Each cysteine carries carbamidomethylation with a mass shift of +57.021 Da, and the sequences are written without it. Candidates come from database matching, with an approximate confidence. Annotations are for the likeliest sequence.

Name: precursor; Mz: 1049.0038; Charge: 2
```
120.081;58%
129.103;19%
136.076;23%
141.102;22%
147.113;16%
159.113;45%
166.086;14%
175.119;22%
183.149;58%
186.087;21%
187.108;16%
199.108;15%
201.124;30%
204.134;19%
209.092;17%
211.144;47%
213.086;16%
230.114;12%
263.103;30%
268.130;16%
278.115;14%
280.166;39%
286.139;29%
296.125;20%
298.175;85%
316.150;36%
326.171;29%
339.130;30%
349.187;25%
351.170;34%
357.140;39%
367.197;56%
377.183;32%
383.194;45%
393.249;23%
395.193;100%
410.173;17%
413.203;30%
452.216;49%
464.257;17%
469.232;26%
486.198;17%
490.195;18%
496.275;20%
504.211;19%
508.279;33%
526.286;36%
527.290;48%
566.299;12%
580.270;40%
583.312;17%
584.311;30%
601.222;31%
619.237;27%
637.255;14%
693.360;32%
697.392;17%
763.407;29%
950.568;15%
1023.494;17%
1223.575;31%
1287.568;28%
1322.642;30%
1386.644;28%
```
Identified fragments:
| m/z | ion |
|---|---|
| 147.113 | y1 +K |
| 204.134 | y2 +G |
| 351.170 | y3 +M[Oxidation] |
| 464.257 | y4 +L |
| 1287.568 | y11 |
| 1386.644 | y12 +V |
| 413.203 | b4 |
| 129.103 | y1-H2O |
| 187.108 | y2-NH3 |
| 1023.494 | y9-CH4SO |
| 1223.575 | y11-CH4SO |
| 1322.642 | y12-CH4SO |
| 209.092 | b2-H2O |
| 296.125 | b3-H2O |
| 395.193 | b4-H2O |
| 452.216 | b5-H2O |
| 580.270 | b6-H2O |
| 693.360 | b7-H2O |
| 199.108 | a2 |
| 286.139 | a3 |
| 136.076 | imm(Y) |
Plausible peptides:
  EPSVGQIVAETMNNYLM[Oxidation]GK (0.90)
Modified residues: oxidation on M17 | Elemental formula: C89H145N23O31S2 | Theoretical neutral mass: 2095.9918 Da | Bond coverage: 7 of 18 | Taxon: Spodoptera frugiperda

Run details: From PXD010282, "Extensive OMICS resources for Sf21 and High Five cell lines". Species listed for the study: Spodoptera frugiperda and Trichoplusia ni. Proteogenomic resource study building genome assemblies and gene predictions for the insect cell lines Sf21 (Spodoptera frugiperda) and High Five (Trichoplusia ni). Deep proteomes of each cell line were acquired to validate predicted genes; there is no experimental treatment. Conditions of this sample: strain: Sf21; material: cells; extract: tryptic peptides, high pH reversed-phase prefractionated; method: MaxQuant Andromeda peak list, HCD FTMS. Enzymatic digestion was performed using trypsin. Note that fragments of known charge are reported as if singly charged.